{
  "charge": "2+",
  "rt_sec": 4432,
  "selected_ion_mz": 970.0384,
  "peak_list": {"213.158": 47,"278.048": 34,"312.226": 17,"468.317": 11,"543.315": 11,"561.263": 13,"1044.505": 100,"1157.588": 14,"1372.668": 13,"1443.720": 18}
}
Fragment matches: 213.158 b2, 312.226 b3, 561.263 y5, 1044.505 y9, 1157.588 y10, 1372.668 y12, 1443.720 y13
Call: VLVLAATNLPWSIDEAAR
How sure: 90%
Mods: none; Elemental formula: C88H143N23O26; Monoisotopic mass: 1938.0575 Da; Share of listed intensity explained: 80%; Backbone bonds with an ion: 7 of 17; Protein: Protein SAP1 (SAP1, P39955); Species: Saccharomyces cerevisiae; Stretches of unproven order: V1-L2, L4-A5, T7-N8, P10-I13, D14-R18

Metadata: Origin (species): Saccharomyces cerevisiae. Experimental condition: strain: BY4741; material: cells; genotype: ARD1-protein A tagged; treatment: bait Ard1p (NatA); extract: IgG affinity purification of translating ribosomes (sel-TRAP). Proteins were cut into peptides with trypsin. Instrument and fragmentation method: Q Exactive, HCD.